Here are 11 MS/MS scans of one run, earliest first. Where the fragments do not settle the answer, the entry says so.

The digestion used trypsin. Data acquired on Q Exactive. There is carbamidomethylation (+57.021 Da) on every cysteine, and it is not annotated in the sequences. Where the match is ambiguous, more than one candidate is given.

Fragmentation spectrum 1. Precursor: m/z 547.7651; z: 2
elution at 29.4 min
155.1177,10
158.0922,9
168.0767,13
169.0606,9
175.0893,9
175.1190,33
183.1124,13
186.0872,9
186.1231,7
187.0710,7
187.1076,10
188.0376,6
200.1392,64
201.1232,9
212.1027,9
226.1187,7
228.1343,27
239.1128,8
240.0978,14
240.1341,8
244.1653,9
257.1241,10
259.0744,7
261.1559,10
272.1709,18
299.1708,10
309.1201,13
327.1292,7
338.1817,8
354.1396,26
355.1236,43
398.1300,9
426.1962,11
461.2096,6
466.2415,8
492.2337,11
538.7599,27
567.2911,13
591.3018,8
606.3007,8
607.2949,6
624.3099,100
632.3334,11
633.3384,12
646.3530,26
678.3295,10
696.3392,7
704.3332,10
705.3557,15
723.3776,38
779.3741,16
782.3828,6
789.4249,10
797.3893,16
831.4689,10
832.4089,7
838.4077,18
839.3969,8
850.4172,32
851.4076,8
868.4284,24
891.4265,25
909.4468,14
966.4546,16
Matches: {"QGADIGSQYR": 0.95}
Calculated mass: 1093.5152 Da; Intensity explained: 33%; Bond coverage: 7 of 9; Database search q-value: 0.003
Fragment ions: 175.1190 = y(1); 338.1817 = y(2); 466.2415 = y(3); 723.3776 = y(6); 838.4077 = y(7); 909.4468 = y(8); 966.4546 = y(9); 186.0872 = b(2); 257.1241 = b(3); 891.4265 = y(8)-H2O; 168.0767 = b(2)-H2O; 169.0606 = b(2)-NH3; 239.1128 = b(3)-H2O; 240.0978 = b(3)-NH3; 354.1396 = b(4)-H2O; 355.1236 = b(4)-NH3; 158.0922 = a(2); 538.7599 = precursor-H2O^2

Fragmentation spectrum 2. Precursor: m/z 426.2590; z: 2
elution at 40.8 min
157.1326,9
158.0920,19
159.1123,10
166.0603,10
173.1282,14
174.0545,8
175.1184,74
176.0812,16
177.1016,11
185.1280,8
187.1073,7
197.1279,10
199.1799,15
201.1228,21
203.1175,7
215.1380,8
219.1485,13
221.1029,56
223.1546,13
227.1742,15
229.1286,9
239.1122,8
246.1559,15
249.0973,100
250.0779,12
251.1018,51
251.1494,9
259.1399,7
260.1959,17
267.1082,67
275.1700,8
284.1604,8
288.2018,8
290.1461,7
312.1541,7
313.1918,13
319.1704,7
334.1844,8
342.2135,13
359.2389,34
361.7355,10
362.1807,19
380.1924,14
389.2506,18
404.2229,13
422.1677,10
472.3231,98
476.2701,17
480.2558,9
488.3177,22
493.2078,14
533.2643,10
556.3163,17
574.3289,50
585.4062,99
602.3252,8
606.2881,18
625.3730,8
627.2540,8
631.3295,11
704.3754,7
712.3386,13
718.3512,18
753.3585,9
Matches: {"EHILLAR": 0.95}
Calculated mass: 850.5025 Da; Intensity explained: 51%; Bond coverage: 6 of 6; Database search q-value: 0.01
Fragment ions: 175.1184 = y(1); 246.1559 = y(2); 359.2389 = y(3); 472.3231 = y(4); 585.4062 = y(5); 361.7355 = y(6)^2; 267.1082 = b(2); 380.1924 = b(3); 158.0920 = y(1)-NH3; 229.1286 = y(2)-NH3; 342.2135 = y(3)-NH3; 249.0973 = b(2)-H2O; 362.1807 = b(3)-H2O; 239.1122 = a(2); 157.1326 = LA-CO internal; 185.1280 = LA internal; 199.1799 = IL-CO internal; 223.1546 = HI-CO internal; 227.1742 = IL internal; 251.1494 = HI internal

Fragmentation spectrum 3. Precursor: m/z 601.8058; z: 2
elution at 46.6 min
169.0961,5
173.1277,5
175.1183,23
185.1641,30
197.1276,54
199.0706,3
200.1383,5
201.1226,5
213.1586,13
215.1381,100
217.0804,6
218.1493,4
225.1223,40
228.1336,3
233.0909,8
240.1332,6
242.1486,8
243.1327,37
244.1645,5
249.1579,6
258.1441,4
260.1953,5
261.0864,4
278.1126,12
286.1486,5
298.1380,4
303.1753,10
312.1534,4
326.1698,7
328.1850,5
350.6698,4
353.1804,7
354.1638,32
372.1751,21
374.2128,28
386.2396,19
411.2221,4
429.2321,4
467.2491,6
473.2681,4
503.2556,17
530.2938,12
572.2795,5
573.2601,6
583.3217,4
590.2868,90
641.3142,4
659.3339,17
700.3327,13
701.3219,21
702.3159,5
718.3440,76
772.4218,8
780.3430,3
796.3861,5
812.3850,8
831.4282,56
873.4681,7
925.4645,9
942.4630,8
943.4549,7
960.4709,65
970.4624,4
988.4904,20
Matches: {"EIELQSEAQR": 0.99}
Calculated mass: 1201.5939 Da; Intensity explained: 66%; Bond coverage: 8 of 9; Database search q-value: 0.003
Fragment ions: 175.1183 = y(1); 303.1753 = y(2); 374.2128 = y(3); 503.2556 = y(4); 590.2868 = y(5); 718.3440 = y(6); 831.4282 = y(7); 960.4709 = y(8); 243.1327 = b(2); 372.1751 = b(3); 286.1486 = y(2)-NH3; 572.2795 = y(5)-H2O; 573.2601 = y(5)-NH3; 700.3327 = y(6)-H2O; 701.3219 = y(6)-NH3; 350.6698 = y(6)-H2O^2; 942.4630 = y(8)-H2O; 225.1223 = b(2)-H2O; 354.1638 = b(3)-H2O; 467.2491 = b(4)-H2O; 215.1381 = a(2); 199.0706 = SE-H2O internal; 217.0804 = SE internal; 242.1486 = LQ internal

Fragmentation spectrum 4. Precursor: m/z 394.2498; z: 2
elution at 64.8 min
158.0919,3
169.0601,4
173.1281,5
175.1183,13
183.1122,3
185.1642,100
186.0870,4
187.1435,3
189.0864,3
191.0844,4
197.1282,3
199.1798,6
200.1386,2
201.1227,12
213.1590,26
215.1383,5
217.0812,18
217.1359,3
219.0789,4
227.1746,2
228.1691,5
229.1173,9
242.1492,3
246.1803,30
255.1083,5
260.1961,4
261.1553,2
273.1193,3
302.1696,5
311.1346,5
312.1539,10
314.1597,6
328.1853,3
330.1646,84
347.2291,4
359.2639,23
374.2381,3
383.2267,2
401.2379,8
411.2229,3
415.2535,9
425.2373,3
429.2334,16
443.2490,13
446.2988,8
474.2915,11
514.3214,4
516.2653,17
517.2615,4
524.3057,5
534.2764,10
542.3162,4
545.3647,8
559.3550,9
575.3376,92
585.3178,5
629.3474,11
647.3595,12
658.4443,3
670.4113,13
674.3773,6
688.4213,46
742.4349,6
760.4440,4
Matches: {"VLTDIKV": 0.45, "VLTDLKV": 0.45}
Fragment ions (top candidate): 246.1803 = y(2); 359.2639 = y(3); 474.2915 = y(4); 575.3376 = y(5); 688.4213 = y(6); 213.1590 = b(2); 429.2334 = b(4); 542.3162 = b(5); 670.4113 = b(6); 228.1691 = y(2)-H2O; 411.2229 = b(4)-H2O; 524.3057 = b(5)-H2O; 185.1642 = a(2); 401.2379 = a(4); 514.3214 = a(5); 187.1435 = LT-CO internal; 189.0864 = TD-CO internal; 197.1282 = LT-H2O internal; 201.1227 = DI-CO internal; 215.1383 = LT internal; 217.0812 = TD internal; 229.1173 = DI internal; 312.1539 = LTD-H2O internal; 330.1646 = LTD internal; 443.2490 = LTDI internal

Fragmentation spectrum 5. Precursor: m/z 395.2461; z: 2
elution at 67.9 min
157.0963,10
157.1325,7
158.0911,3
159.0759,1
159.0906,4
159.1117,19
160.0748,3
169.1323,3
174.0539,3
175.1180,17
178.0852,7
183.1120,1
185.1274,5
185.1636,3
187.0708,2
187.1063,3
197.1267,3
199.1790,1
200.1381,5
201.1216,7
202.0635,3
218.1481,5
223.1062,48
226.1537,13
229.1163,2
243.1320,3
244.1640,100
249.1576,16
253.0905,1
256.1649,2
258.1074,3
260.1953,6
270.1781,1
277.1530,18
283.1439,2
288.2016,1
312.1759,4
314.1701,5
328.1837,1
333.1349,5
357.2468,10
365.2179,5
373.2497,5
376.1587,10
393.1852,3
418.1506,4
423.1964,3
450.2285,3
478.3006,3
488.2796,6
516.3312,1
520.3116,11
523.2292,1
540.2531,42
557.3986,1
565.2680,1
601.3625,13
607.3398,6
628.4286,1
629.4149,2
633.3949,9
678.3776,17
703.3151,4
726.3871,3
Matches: {"VGLYLPK": 0.25, "VGIYLPK": 0.25, "something else": 0.50}
Fragment ions (top candidate): 244.1640 = y(2); 357.2468 = y(3); 520.3116 = y(4); 633.3949 = y(5); 157.0963 = b(2); 270.1781 = b(3); 226.1537 = y(2)-H2O

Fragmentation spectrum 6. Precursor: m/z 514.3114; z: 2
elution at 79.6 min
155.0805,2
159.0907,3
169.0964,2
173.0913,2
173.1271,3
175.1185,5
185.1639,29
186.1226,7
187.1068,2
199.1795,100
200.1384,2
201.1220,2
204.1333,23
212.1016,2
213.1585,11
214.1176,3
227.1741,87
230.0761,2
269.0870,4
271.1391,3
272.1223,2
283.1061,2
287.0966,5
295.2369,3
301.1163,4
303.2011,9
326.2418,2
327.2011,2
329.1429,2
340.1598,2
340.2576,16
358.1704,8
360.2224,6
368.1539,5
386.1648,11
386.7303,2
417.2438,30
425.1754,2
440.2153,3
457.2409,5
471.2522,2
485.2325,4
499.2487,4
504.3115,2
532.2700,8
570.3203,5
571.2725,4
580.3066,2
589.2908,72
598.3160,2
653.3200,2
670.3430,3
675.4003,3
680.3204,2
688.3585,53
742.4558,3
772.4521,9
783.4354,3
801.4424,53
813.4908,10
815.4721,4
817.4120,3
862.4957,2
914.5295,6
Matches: {"LLLVGDGGVGK": 0.65, "LILVGDGGVGK": 0.35}
Fragment ions (top candidate): 204.1333 = y(2); 303.2011 = y(3); 360.2224 = y(4); 417.2438 = y(5); 532.2700 = y(6); 589.2908 = y(7); 688.3585 = y(8); 801.4424 = y(9); 914.5295 = y(10); 227.1741 = b(2); 340.2576 = b(3); 186.1226 = y(2)-H2O; 187.1068 = y(2)-NH3; 670.3430 = y(8)-H2O; 783.4354 = y(9)-H2O; 199.1795 = a(2); 185.1639 = LV-CO internal; 213.1585 = LV internal; 214.1176 = GGV internal; 230.0761 = GDG internal; 271.1391 = GGVG internal; 272.1223 = VGD internal; 287.0966 = GDGG internal; 326.2418 = LLV internal; 329.1429 = VGDG internal

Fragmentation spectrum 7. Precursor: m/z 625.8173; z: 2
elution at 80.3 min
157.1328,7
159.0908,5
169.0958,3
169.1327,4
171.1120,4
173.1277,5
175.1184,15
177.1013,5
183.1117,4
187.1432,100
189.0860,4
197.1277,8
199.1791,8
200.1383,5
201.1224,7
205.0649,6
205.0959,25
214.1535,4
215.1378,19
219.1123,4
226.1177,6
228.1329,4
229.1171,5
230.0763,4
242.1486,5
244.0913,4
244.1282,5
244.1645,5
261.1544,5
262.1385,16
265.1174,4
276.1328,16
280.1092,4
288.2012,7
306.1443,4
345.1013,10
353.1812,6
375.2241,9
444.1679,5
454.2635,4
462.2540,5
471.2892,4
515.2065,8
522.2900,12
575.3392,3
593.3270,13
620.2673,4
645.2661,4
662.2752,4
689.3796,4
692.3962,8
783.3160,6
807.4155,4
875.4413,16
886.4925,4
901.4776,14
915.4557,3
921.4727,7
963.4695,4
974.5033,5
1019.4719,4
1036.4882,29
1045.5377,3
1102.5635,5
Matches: {"TIDNDVAFIDK": 0.99}
Calculated mass: 1249.6190 Da; Intensity explained: 50%; Bond coverage: 8 of 10; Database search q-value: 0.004
Fragment ions: 262.1385 = y(2); 375.2241 = y(3); 522.2900 = y(4); 593.3270 = y(5); 692.3962 = y(6); 807.4155 = y(7); 921.4727 = y(8); 1036.4882 = y(9); 215.1378 = b(2); 244.1282 = y(2)-H2O; 1019.4719 = y(9)-NH3; 197.1277 = b(2)-H2O; 187.1432 = a(2); 171.1120 = VA internal; 201.1224 = ID-CO internal; 219.1123 = AF internal; 229.1171 = ID internal; 230.0763 = DN internal; 345.1013 = DND internal; 444.1679 = DNDV internal

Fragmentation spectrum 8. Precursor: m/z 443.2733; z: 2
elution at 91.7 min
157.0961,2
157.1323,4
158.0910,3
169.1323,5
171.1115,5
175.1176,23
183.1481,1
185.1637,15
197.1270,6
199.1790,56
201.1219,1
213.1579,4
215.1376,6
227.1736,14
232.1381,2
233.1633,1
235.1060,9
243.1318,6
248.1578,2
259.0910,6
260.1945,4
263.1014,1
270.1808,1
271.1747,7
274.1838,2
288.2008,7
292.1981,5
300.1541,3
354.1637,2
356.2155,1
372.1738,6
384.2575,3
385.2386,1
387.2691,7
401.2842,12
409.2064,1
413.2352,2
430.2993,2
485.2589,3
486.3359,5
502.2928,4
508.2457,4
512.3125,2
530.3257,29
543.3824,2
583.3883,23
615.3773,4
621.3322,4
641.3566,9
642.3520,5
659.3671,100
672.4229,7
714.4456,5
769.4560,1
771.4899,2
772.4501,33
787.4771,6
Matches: {"LLEELLR": 0.15, "LLEEIIR": 0.15, "ILEEIIR": 0.15, "LLEELIR": 0.15, "something else": 0.40}
Fragment ions (top candidate): 175.1176 = y(1); 288.2008 = y(2); 401.2842 = y(3); 530.3257 = y(4); 659.3671 = y(5); 772.4501 = y(6); 227.1736 = b(2); 356.2155 = b(3); 485.2589 = b(4); 158.0910 = y(1)-NH3; 271.1747 = y(2)-NH3; 384.2575 = y(3)-NH3; 512.3125 = y(4)-H2O; 641.3566 = y(5)-H2O; 199.1790 = a(2); 215.1376 = LE-CO internal; 243.1318 = LE internal; 259.0910 = EE internal; 354.1637 = LEE-H2O internal; 372.1738 = LEE internal

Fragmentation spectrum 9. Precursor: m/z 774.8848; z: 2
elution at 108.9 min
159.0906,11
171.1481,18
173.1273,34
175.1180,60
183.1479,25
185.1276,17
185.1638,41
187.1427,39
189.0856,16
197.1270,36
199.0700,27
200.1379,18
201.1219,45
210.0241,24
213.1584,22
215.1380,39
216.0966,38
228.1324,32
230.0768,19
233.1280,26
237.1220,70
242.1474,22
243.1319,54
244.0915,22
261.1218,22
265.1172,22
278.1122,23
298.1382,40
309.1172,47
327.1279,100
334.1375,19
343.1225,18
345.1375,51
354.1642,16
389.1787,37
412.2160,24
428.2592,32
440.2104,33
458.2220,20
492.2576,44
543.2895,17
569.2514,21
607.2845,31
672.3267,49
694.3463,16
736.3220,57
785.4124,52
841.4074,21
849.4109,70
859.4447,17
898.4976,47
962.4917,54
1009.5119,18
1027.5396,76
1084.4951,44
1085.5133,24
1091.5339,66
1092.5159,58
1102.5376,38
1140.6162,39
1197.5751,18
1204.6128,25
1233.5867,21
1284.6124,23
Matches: {"ESQIELIEDGLM(+15.99)R": 0.99}
Calculated mass: 1547.7501 Da; Intensity explained: 45%; Bond coverage: 8 of 12; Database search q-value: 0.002
Fragment ions: 175.1180 = y(1); 492.2576 = y(4); 607.2845 = y(5); 736.3220 = y(6); 849.4109 = y(7); 962.4917 = y(8); 1091.5339 = y(9); 1204.6128 = y(10); 345.1375 = b(3); 458.2220 = b(4); 428.2592 = y(4)-CH4SO; 543.2895 = y(5)-CH4SO; 672.3267 = y(6)-CH4SO; 785.4124 = y(7)-CH4SO; 898.4976 = y(8)-CH4SO; 1027.5396 = y(9)-CH4SO; 1140.6162 = y(10)-CH4SO; 199.0700 = b(2)-H2O; 327.1279 = b(3)-H2O; 440.2104 = b(4)-H2O; 569.2514 = b(5)-H2O; 189.0856 = a(2)

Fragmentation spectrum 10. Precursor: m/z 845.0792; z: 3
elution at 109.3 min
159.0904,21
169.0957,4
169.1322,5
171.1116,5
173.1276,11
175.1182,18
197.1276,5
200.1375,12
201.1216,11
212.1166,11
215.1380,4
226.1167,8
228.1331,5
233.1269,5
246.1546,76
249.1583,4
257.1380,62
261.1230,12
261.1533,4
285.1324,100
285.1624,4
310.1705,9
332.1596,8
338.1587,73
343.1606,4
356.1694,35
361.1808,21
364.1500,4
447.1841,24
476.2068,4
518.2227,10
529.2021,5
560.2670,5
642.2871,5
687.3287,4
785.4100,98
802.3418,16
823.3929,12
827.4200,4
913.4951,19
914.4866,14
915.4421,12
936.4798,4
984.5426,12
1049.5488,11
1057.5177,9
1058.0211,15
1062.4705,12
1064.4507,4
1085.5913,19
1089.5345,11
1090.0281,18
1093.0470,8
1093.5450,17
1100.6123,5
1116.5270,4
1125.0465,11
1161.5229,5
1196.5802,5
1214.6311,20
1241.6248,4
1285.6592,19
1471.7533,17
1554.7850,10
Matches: no peptide assigned

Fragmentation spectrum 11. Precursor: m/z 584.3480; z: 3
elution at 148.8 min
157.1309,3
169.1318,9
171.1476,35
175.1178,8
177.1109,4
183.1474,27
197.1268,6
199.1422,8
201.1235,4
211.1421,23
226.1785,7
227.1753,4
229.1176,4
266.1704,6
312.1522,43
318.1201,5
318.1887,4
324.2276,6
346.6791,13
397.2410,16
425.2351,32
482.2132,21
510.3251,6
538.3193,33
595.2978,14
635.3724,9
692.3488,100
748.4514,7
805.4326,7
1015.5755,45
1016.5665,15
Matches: {"VVPVDLLPLIPLFCR": 0.99}
Calculated mass: 1750.0215 Da; Intensity explained: 87%; Bond coverage: 7 of 14; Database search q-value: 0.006
Fragment ions: 175.1178 = y(1); 482.2132 = y(3); 595.2978 = y(4); 692.3488 = y(5); 346.6791 = y(5)^2; 805.4326 = y(6); 1015.5755 = y(8); 199.1422 = b(2); 318.1201 = y(2)-NH3; 171.1476 = a(2); 169.1318 = VP-CO internal; 183.1474 = LP-CO internal; 197.1268 = VP internal; 201.1235 = DL-CO internal; 211.1421 = LP internal; 227.1753 = LL internal; 229.1176 = DL internal; 312.1522 = PVD internal; 324.2276 = LLP internal; 425.2351 = PVDL internal; 538.3193 = PVDLL internal; 635.3724 = PVDLLP internal